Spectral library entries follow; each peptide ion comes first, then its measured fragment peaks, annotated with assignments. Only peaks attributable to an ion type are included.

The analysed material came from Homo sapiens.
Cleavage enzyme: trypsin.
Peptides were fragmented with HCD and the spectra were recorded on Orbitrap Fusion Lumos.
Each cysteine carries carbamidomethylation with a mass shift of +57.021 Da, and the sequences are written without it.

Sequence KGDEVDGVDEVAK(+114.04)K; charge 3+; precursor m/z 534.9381
147.1124 10 y1
217.0817 16 DE-CO internal
245.0766 36 DE internal
272.1227 12 VDG internal
301.1510 8 b3
314.1839 17 AK(+114.04) internal
322.6501 9 b6 2+
344.1439 12 DEV internal
389.2520 23 y2
412.1855 9 b4-H2O
430.1920 14 b4
460.2890 99 y3
529.2618 31 b5
559.3573 61 y4
644.2921 29 b6
670.3850 10 y5-H2O
688.3995 24 y5
701.3118 100 b7
772.3896 10 a8
800.3781 53 b8
803.4289 76 y6
897.4019 9 b9-H2O
915.4035 38 b9
1044.4515 39 b10
Estimated probability: 99%